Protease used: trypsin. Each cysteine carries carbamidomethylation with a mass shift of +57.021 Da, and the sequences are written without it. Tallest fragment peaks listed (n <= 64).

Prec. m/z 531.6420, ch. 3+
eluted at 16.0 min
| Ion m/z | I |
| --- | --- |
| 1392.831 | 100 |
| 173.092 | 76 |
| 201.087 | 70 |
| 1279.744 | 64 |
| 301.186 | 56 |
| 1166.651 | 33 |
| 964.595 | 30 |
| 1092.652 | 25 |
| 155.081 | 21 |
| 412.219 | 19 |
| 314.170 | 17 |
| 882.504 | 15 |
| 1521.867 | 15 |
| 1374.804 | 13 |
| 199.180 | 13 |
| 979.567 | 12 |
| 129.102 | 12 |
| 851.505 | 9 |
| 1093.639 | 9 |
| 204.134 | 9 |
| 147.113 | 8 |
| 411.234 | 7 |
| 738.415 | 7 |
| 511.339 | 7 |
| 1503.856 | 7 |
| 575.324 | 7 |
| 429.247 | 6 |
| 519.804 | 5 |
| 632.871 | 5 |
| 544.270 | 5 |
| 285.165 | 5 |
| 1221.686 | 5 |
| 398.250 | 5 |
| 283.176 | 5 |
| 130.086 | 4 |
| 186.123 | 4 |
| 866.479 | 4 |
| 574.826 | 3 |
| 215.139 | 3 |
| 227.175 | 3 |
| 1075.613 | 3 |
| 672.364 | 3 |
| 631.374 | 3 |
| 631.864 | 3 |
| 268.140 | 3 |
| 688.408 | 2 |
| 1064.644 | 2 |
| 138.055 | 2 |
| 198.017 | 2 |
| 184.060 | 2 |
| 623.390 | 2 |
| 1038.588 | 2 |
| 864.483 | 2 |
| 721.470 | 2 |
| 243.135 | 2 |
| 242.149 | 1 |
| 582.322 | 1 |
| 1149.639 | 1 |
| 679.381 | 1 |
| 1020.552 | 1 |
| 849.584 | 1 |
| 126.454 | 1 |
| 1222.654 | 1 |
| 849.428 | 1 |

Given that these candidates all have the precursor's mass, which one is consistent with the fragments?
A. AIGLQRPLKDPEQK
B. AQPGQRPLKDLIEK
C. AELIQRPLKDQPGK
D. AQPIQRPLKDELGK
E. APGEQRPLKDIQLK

C

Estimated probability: 99%
Peak assignments:
147.113 y1
204.134 y2
301.186 y3
429.247 y4
544.270 y5
672.364 y6
882.504 y8
1038.588 y9
519.804 y9++
1166.651 y10
1279.744 y11
1392.831 y12
1521.867 y13
201.087 b2
314.170 b3
129.102 y1-H2O
130.086 y1-NH3
186.123 y2-H2O
283.176 y3-H2O
411.234 y4-H2O
412.219 y4-NH3
864.483 y8-H2O
1149.639 y10-NH3
574.826 y10-H2O++
575.324 y10-NH3++
631.374 y11-H2O++
631.864 y11-NH3++
1374.804 y12-H2O
688.408 y12-NH3++
1503.856 y13-H2O
173.092 a2
155.081 internal PG
199.180 internal LI-CO
215.139 internal EL-CO
227.175 internal LI
242.149 internal IQ
243.135 internal EL
285.165 internal QR
398.250 internal IQR
582.322 internal PLKDQ